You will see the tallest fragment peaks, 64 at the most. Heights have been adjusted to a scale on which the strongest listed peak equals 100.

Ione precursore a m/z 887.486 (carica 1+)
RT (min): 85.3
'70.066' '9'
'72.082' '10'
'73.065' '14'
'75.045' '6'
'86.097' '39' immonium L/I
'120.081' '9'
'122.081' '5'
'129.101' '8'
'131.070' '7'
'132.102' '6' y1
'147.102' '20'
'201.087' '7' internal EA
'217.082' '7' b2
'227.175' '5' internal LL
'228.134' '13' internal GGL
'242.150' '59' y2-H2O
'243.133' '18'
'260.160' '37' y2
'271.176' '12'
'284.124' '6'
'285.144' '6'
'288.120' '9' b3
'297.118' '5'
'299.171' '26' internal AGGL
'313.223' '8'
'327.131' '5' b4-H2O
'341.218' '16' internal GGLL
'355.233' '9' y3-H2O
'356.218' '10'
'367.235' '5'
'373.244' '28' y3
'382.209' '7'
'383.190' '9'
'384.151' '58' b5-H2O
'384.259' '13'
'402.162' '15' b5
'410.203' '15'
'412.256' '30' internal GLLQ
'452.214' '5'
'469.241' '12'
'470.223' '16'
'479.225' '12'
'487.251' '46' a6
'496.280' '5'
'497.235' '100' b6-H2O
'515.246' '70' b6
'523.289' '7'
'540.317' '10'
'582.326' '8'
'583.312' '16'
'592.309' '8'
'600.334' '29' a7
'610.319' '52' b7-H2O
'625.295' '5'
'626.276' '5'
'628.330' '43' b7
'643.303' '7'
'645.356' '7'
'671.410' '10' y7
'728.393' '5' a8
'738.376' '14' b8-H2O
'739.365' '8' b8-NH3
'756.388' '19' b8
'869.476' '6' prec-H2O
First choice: SEAGGLLQL
Est. probability: 0.99
Calculated mass: 886.4760 Da
Matched intensity: 70%
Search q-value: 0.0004
Protein's organism: Homo sapiens
Observed mass: 886.479 Da

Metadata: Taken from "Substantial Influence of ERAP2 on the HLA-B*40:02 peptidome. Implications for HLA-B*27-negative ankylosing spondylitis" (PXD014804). The biological material was derived from Homo sapiens. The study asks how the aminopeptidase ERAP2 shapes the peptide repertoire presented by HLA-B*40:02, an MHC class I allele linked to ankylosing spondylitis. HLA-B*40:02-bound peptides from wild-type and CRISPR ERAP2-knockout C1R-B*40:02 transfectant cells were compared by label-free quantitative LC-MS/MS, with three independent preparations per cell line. Sample details: strain: HMy2.C1R transfected with HLA-B*40:02; material: B lymphoblastoid cells; extract: HLA class I-bound peptides (W6/32 immunoaffinity, acid elution). Protease treatment was omitted before the peptides were measured. Fragment spectra were generated by HCD and measured on Q Exactive.